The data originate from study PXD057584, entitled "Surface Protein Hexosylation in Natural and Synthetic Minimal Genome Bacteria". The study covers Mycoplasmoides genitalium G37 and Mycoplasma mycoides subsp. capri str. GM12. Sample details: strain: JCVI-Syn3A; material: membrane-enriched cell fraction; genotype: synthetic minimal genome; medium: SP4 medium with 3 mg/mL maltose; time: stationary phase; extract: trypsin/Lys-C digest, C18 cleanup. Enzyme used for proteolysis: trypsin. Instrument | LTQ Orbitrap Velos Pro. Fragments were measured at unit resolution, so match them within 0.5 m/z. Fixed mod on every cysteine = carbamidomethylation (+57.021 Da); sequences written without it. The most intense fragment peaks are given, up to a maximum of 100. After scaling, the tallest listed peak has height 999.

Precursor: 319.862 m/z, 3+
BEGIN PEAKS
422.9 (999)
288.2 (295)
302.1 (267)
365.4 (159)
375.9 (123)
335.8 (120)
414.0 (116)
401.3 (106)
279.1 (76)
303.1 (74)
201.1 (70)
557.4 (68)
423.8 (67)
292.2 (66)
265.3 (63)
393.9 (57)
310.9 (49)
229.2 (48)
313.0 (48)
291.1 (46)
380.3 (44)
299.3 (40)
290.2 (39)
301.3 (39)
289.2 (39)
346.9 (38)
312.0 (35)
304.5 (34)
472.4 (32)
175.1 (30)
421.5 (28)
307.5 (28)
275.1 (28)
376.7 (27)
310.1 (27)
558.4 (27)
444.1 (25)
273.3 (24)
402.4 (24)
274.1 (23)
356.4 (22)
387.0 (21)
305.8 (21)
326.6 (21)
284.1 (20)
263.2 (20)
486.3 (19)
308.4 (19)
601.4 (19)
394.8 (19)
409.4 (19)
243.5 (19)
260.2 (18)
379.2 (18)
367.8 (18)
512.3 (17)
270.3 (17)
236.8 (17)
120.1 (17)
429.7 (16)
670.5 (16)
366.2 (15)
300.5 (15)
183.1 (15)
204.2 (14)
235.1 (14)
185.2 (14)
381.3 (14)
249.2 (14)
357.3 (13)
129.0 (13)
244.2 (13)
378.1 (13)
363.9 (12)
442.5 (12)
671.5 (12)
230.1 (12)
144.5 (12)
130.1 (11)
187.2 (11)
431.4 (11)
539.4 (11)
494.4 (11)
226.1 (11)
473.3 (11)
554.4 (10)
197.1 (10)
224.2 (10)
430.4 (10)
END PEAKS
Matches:
1. LDKEALLR, probability 0.99
PTMs: none | Molecular formula: C42H76N12O13 | Calculated mass: 956.5655 Da | Explained intensity: 48% | Bonds covered: 7 of 7 | From protein: Ribonuclease R (rnr, A0AAE2JSU7) | Measured neutral mass: 956.564 Da | Specificity: one end was not made by the enzyme | Stretches of unproven order: none
Annotated peaks: y7(2+) 422.9, y2 288.2, y6(2+) 365.4, b6(2+) 335.8, y7-H2O(2+) 414.0, y3 401.3, b5 557.4, b2 229.2, y5(2+) 301.3, y4 472.4, y1 175.1, b5 13C 558.4, y3 13C 402.4, y4 13C 473.3